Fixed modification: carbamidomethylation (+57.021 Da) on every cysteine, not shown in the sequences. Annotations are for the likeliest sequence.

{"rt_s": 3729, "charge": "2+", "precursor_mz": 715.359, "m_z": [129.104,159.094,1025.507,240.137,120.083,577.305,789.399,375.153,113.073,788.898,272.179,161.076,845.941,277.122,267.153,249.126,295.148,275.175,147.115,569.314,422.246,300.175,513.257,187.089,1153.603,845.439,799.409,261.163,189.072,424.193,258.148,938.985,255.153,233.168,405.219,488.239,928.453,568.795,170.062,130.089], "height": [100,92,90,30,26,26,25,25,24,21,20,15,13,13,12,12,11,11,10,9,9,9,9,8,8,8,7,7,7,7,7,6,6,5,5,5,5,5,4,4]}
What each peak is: 147.115 is y(1); 275.175 is y(3); 422.246 is y(4); 569.314 is y(5); 799.409 is y(7); 928.453 is y(8); 1025.507 is y(9); 513.257 is y(9)^2; 1153.603 is y(10); 577.305 is y(10)^2; 277.122 is b(2); 405.219 is b(3); 129.104 is y(1)-18; 130.089 is y(1)-17; 258.148 is y(3)-17; 568.795 is y(10)-17^2; 249.126 is a(2); 424.193 is internal-EFF; 120.083 is imm F
Candidate: FEKPETEFFGAK, probability 0.99
Monoisotopic mass: 1428.6925 Da
Neutral mass: 1428.703 Da

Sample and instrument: Experimental condition: material: bacterial cells; medium: meat simulation medium; time: exponential growth phase. The sample was digested using trypsin. Acquisition: HCD on Q Exactive HF-X.